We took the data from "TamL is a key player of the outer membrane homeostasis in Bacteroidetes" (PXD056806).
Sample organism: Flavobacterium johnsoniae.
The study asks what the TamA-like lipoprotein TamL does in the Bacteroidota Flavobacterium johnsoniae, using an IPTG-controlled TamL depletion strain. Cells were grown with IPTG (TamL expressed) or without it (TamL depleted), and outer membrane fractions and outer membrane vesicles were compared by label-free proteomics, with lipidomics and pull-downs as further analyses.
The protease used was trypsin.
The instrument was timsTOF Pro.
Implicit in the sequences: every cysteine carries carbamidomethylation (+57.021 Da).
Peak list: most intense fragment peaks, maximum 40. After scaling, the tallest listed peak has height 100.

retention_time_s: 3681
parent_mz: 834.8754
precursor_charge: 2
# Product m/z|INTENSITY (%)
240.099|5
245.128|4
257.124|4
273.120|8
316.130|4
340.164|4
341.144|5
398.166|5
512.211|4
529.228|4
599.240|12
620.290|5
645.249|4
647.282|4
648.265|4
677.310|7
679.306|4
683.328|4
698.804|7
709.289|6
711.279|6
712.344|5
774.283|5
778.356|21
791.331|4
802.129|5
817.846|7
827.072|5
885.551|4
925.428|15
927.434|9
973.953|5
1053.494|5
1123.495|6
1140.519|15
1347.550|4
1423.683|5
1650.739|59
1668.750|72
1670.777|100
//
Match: QQTGNSQFTGDDTAAK
ID confidence: high, 90%
Mods: none | Theoretical neutral mass: 1667.7387 Da | Intensity explained: 42% | Backbone bonds with an ion: 7 of 15 | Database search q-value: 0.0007 | Precursor neutral mass: 1667.736 Da | Specificity: one end was not made by the enzyme | Stretches of unproven order: T3-N5, D11-K16
What each peak is: {"b2-17": 240.099, "b2": 257.124, "TGN internal": 273.120, "b3-18": 340.164, "b3-17": 341.144, "b4-17": 398.166, "b5-17": 512.211, "b6-17": 599.240, "y6": 620.290, "y7": 677.310, "y8": 778.356, "y9": 925.428, "y10": 1053.494, "y11-17": 1123.495, "y11": 1140.519, "p": 1668.750}